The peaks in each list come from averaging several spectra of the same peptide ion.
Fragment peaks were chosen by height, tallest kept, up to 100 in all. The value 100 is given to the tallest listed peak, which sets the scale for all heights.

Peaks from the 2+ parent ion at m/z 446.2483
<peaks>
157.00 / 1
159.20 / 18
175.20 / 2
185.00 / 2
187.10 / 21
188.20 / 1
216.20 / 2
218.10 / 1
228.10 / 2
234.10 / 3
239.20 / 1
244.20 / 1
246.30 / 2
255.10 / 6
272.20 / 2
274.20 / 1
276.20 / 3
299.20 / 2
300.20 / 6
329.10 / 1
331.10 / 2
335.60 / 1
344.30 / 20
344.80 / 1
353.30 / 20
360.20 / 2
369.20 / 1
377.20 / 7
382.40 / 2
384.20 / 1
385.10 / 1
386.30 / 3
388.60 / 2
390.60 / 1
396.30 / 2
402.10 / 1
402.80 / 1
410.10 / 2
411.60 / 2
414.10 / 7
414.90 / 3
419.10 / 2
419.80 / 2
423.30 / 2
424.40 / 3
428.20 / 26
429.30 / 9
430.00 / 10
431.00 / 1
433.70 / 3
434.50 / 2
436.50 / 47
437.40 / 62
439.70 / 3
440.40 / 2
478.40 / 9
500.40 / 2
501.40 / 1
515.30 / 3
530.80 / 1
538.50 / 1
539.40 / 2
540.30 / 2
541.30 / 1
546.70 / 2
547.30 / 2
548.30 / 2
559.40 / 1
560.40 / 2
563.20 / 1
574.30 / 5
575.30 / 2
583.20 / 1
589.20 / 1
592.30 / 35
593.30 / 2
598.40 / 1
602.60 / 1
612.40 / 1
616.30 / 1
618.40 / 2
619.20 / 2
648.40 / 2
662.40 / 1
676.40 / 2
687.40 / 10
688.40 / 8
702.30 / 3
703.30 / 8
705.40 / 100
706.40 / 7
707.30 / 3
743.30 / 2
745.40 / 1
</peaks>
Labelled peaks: 705.40 y6+, 437.40 prec-H2O++, 592.30 y5+, 187.10 b2+, 344.30 y6-H2O++, 353.30 y6++, 159.20 a2+, 687.40 y6-H2O+, 478.40 y4+, 706.40 y6+ isotope, 377.20 y3+, 300.20 b3+, 574.30 y5-H2O+, 515.30 b5+, 276.20 y2+, 175.20 y1+, 593.30 y5+ isotope
Possible identities:
1) SVINTTTR (almost certain, 99%)
PTMs: none
Calculated monoisotopic mass: 890.4821 Da
Intensity explained: 58%
Bonds covered: 6 of 7
Protein match: Protein sey1 (sey1, Q9UTE0)
Stretches of unproven order: S1-V2

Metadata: Source species: Schizosaccharomyces pombe. The fragments were produced by CID. Fragments were measured at unit resolution, so match them within 0.5 m/z.